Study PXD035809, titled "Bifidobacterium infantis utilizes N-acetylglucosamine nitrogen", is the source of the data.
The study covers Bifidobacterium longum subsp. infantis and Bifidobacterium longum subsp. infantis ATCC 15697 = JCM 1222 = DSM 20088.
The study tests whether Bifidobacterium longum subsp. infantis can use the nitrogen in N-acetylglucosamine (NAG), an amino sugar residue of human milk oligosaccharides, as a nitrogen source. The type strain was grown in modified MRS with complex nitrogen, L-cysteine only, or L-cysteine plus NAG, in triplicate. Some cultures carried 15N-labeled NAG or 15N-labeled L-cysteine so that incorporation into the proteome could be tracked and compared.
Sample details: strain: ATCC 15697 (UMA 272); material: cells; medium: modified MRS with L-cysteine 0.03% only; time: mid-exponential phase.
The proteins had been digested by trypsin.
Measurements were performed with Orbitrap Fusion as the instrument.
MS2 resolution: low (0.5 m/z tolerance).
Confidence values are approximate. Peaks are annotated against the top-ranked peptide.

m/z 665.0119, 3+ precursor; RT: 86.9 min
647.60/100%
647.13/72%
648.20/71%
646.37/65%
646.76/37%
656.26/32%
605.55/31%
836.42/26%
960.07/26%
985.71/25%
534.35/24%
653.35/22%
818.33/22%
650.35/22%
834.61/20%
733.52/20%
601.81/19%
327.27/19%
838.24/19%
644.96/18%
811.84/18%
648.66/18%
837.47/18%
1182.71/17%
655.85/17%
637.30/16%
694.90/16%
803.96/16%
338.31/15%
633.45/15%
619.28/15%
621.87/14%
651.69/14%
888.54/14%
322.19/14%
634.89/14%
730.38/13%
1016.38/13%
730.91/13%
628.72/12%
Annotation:
m/z 322.19: y2+ +FR
m/z 534.35: y4+ +IV
m/z 605.55: y5+ +A
m/z 733.52: y7+ +GA
m/z 834.61: y8+ +T
m/z 811.84: y16++
m/z 694.90: b15++
m/z 730.38: b16++ +A
m/z 836.42: b18++ +IV
m/z 621.87: b13-H2O++
m/z 650.35: b14-H2O++
Interpretation: AEAVTSLTGEEATGAAIVFR
Confidence in the match: good
Other contenders: none close
Formula: C86H141N23O31
Monoisotopic mass: 1992.0164 Da
Backbone bonds with an ion: 6 of 19
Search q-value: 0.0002
Taxon: Bifidobacterium longum
Neutral mass: 1992.014 Da
Order not fixed by the main ion series: A1-V4, T5-A12, G14-A15, I17-V18, F19-R20